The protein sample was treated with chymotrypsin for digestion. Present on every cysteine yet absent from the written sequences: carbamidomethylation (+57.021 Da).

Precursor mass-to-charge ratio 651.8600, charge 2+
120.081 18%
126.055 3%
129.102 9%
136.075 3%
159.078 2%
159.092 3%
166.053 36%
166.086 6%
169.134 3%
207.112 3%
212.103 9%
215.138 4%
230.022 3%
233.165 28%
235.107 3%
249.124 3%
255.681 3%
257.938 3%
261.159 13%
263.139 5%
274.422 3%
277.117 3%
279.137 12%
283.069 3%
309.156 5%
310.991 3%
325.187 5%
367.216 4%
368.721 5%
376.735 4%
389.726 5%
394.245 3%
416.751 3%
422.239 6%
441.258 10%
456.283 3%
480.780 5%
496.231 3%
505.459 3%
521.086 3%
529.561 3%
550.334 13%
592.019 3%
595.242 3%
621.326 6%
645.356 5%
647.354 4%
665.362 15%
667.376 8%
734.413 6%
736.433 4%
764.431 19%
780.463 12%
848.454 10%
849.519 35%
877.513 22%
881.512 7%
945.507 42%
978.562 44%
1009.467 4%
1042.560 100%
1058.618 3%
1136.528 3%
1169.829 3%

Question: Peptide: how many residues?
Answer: Length: 11 residues.

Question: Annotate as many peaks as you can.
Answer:
- y9+, 1042.56
- y9-CH4SO+, 978.56
- y8+, 945.51
- y1+, 166.05
- a2+, 233.17
- immonium F, 120.08
- b6-NH3+, 665.36
- b2+, 261.16
- int PPNIK, 550.33
- y2+, 279.14
- y7+, 848.45
- int PN, 212.10
- int PNIKDV, 667.38
- y8-CH4SO+, 881.51
- y6+, 734.41
- int PPNI, 422.24
- y5+, 621.33
- int PNI, 325.19
- int PPN, 309.16
- y2-CH4SO+, 215.14
- int IKDV, 456.28

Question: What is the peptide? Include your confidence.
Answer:
1) IFPPNIKDVLM(ox), probability 0.99

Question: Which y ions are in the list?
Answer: y1, y2, y5, y6, y7, y8 and y9.